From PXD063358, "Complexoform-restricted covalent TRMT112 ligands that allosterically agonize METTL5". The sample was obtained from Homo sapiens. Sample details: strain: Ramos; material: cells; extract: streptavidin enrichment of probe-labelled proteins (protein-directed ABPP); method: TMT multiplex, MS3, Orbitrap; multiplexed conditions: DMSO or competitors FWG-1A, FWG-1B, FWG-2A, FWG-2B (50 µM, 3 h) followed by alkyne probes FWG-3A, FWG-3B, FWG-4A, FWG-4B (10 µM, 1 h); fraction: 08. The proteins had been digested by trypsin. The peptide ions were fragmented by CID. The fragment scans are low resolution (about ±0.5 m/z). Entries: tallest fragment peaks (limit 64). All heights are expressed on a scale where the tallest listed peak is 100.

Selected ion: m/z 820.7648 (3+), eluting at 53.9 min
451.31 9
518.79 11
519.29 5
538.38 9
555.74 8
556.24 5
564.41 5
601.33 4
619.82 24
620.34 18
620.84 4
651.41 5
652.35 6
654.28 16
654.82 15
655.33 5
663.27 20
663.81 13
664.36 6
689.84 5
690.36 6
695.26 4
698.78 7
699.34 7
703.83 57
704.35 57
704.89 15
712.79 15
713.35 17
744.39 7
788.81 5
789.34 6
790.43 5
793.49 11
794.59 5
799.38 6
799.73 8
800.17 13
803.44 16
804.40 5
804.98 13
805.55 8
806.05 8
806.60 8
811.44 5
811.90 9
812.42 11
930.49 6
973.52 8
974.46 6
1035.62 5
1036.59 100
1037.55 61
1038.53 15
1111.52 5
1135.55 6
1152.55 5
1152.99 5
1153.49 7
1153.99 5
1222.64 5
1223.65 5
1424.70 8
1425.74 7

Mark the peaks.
[(451.31, "y1"), (538.38, "y2"), (651.41, "y3"), (811.44, "y4"), (1036.59, "y6"), (518.79, "y6(2+)"), (1135.55, "y7"), (1222.64, "y8"), (973.52, "b5"), (619.82, "b7(2+)"), (663.27, "b8(2+)"), (1424.70, "b9"), (713.35, "b9(2+)"), (793.49, "y4-H2O"), (654.28, "b8-H2O(2+)"), (703.83, "b9-H2O(2+)"), (794.59, "y4-H2O+i"), (974.46, "b5+i"), (1037.55, "y6+i"), (1425.74, "b9+i")]

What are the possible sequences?
(tmtpro)-YFETQHQSVPQC(cam)LSK(tmtpro)
Estimated probability: 0.99

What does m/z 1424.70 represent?
The peak at m/z 1424.70 comes from b9, that is, the first 9 residues (YFETQHQSV), charge 1+.

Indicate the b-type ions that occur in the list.
b5, b7, b8 and b9.

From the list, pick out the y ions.
y1, y2, y3, y4, y6, y7 and y8.

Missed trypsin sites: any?
None present.